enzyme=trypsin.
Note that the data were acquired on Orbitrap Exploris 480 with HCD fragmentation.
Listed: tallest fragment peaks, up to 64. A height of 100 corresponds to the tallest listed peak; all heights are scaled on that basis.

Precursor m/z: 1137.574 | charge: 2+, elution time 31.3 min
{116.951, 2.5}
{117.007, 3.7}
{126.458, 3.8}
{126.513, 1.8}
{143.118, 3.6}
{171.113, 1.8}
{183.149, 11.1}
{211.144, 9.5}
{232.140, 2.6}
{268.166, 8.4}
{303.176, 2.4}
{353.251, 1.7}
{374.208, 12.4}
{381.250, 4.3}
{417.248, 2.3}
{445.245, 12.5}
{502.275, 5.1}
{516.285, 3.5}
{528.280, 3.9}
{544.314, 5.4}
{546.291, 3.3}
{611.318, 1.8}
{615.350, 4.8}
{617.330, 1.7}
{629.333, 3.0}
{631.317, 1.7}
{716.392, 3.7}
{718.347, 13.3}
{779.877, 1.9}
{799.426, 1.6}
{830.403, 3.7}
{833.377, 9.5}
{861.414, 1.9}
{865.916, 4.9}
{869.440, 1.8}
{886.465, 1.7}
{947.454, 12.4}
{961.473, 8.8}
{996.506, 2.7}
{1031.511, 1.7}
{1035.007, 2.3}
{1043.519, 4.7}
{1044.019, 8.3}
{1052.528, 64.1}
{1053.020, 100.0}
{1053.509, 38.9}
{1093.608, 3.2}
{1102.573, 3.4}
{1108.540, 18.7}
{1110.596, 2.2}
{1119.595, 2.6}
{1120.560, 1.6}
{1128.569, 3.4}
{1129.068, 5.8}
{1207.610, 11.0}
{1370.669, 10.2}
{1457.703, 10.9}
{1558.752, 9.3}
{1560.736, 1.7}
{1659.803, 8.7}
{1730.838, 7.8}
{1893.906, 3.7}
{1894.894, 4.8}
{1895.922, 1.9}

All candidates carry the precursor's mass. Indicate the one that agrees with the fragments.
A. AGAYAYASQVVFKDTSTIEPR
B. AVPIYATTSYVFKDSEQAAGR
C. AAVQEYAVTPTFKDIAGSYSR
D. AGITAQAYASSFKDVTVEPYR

AVPIYATTSYVFKDSEQAAGR, choice B.

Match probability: 99%
Explained peaks: 232.140 (y2 +GR), 303.176 (y3 +A), 502.275 (y5 +QA), 631.317 (y6 +E), 718.347 (y7 +S), 833.377 (y8 +D), 961.473 (y9 +K), 1108.540 (y10 +F), 1207.610 (y11 +V), 1370.669 (y12 +Y), 1457.703 (y13 +S), 1558.752 (y14 +T), 779.877 (y14(2+)), 1659.803 (y15 +T), 830.403 (y15(2+)), 1730.838 (y16 +A), 865.916 (y16(2+)), 1893.906 (y17 +Y), 947.454 (y17(2+)), 1052.528 (y19(2+) +PI), 171.113 (b2 +AV), 268.166 (b3 +P), 381.250 (b4 +I), 544.314 (b5 +Y), 615.350 (b6 +A), 716.392 (b7 +T), 1043.519 (y19-H2O(2+)), 1044.019 (y19-NH3(2+)), 799.426 (b8-H2O), 886.465 (b9-H2O), 143.118 (a2), 1128.569 (parent-H2O(2+)), 1129.068 (parent-NH3(2+)), 183.149 (int(PI-CO)), 211.144 (int(PI)), 374.208 (int(PIY)), 445.245 (int(PIYA)), 546.291 (int(PIYAT)), 1894.894 (y17 isotope)